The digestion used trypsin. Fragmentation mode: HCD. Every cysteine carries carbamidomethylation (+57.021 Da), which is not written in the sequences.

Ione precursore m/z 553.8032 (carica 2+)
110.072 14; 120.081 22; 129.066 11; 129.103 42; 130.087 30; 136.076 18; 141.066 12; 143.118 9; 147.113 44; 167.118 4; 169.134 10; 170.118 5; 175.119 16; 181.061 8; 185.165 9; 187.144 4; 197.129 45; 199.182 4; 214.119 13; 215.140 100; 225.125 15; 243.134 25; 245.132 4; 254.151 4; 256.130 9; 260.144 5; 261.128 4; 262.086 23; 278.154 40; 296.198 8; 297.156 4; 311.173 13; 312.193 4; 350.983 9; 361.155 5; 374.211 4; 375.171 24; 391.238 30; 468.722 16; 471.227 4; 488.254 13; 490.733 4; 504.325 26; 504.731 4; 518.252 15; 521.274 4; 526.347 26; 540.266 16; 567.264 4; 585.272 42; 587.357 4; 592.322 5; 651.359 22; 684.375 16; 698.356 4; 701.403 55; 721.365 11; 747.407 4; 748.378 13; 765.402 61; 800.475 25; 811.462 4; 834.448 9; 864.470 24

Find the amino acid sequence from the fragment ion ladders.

Precursor (2+) at m/z 553.8032: neutral mass 1105.592 Da.

The y ions, taken from the C-terminus, build up from water plus a proton (19.018):
y1 147.113: +128.095 = K
y2 278.154: +131.041 = M
y3 391.238: +113.084 = L/I
y4 504.325: +113.087 = L/I
y5 651.359: +147.034 = M(+15.99)
y6 765.402: +114.043 = N
y7 864.470: +99.068 = V
Gap from the last y ion to MH+: 242.13 = a gap that fits E + L/I, or K + N (order open)

What the steps support is (242.13 Da)VNM(+15.99)LLMK; they leave the rest open. I and L are not distinguished.

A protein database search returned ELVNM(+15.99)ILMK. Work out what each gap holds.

The gap of 242.13 is EL, calculated 242.127.
Its calculated mass is 1105.588 Da, and the precursor gives 1105.592.

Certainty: confident
Annotated peaks:
| m/z | ion |
|---|---|
| 147.113 | y(1) |
| 278.154 | y(2) |
| 391.238 | y(3) |
| 504.325 | y(4) |
| 651.359 | y(5) |
| 765.402 | y(6) |
| 864.470 | y(7) |
| 243.134 | b(2) |
| 129.103 | y(1)-H2O |
| 130.087 | y(1)-NH3 |
| 260.144 | y(2)-H2O |
| 261.128 | y(2)-NH3 |
| 374.211 | y(3)-NH3 |
| 587.357 | y(5)-CH4SO |
| 701.403 | y(6)-CH4SO |
| 748.378 | y(6)-NH3 |
| 800.475 | y(7)-CH4SO |
| 225.125 | b(2)-H2O |
| 585.272 | b(5)-H2O |
| 698.356 | b(6)-H2O |
| 215.140 | a(2) |
| 214.119 | internal-VN |
| 245.132 | internal-LM |
| 262.086 | internal-NM(+15.99) |
| 361.155 | internal-VNM(+15.99) |
| 375.171 | internal-NM(+15.99)I |
| 488.254 | internal-NM(+15.99)IL |